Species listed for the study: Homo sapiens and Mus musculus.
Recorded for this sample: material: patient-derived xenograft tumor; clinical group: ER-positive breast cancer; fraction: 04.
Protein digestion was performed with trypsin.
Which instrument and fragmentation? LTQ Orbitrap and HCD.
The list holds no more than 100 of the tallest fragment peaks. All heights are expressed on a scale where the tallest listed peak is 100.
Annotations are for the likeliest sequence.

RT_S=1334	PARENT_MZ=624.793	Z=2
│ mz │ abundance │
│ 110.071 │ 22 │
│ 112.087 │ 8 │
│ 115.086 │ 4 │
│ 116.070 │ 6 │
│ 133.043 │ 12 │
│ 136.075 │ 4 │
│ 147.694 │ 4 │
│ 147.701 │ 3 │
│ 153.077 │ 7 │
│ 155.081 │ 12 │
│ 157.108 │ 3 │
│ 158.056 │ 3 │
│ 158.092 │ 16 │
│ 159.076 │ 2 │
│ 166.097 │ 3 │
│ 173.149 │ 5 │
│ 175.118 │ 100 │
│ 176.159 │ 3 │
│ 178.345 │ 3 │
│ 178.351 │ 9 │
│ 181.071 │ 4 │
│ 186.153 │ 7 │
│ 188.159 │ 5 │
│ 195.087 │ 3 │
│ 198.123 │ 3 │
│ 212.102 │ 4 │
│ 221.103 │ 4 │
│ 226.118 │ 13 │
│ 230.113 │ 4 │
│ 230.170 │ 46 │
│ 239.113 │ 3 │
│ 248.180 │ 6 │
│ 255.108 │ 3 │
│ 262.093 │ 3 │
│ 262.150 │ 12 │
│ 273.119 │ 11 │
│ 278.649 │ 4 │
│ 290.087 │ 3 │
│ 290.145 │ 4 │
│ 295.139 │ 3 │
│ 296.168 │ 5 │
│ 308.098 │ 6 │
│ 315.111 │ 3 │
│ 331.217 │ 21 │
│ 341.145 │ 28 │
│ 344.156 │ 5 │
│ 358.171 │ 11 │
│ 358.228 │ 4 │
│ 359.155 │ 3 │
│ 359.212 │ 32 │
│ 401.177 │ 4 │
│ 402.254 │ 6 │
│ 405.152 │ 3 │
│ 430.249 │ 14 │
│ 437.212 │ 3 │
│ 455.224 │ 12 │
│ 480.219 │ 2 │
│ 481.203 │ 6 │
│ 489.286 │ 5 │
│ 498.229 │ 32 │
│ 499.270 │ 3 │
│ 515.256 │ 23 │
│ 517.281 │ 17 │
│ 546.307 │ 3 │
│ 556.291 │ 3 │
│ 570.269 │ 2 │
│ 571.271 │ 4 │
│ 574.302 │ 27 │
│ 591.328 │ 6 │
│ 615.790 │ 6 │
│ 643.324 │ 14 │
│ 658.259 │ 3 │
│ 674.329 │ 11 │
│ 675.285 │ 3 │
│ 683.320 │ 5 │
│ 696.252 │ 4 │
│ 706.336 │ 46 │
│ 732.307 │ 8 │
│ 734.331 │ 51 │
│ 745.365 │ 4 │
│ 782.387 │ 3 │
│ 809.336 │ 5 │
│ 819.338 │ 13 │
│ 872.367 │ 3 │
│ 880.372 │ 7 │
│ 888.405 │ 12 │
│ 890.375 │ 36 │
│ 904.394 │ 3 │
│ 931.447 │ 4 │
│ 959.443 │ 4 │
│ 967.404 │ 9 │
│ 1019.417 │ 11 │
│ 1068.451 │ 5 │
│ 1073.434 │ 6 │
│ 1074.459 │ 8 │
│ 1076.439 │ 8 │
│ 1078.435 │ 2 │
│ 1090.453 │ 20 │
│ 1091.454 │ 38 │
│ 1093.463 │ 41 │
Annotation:
- 175.118: y1 +R
- 290.145: y2 +D
- 515.256: y5 +PGA
- 675.285: y6 +C[Carbamidomethyl]
- 732.307: y7 +G
- 819.338: y8 +S
- 890.375: y9 +A
- 359.212: b1 +[TMT6plex]-E
- 430.249: b2 +A
- 517.281: b3 +S
- 574.302: b4 +G
- 734.331: b5 +C[Carbamidomethyl]
- 888.405: b7 +PG
- 959.443: b8 +A
- 1074.459: b9 +D
- 157.108: y1-H2O
- 158.092: y1-NH3
- 273.119: y2-NH3
- 344.156: y3-NH3
- 401.177: y4-NH3
- 498.229: y5-NH3
- 658.259: y6-NH3
- 872.367: y9-H2O
- 499.270: b3-H2O
- 556.291: b4-H2O
- 331.217: a1
- 402.254: a2
- 489.286: a3
- 546.307: a4
- 706.336: a5
- 931.447: a8
- 615.790: prec-H2O++
- 155.081: internal-PG
- 159.076: internal-AS
- 226.118: internal-PGA
- 315.111: internal-GC[Carbamidomethyl]P
- 341.145: internal-PGAD
- 112.087: R-NH3 immonium
- 133.043: C(cam) immonium
- 230.170: cleaved tag
Ranking: {"[TMT6plex]-EASGC[Carbamidomethyl]PGADR": "99%"}
Modifications: a TMT 6/10/11-plex tag on the N-terminus and carbamidomethylation on C5
Theoretical neutral mass: 1247.5767 Da
Organism: Homo sapiens
Stretches of unproven order: P6-G7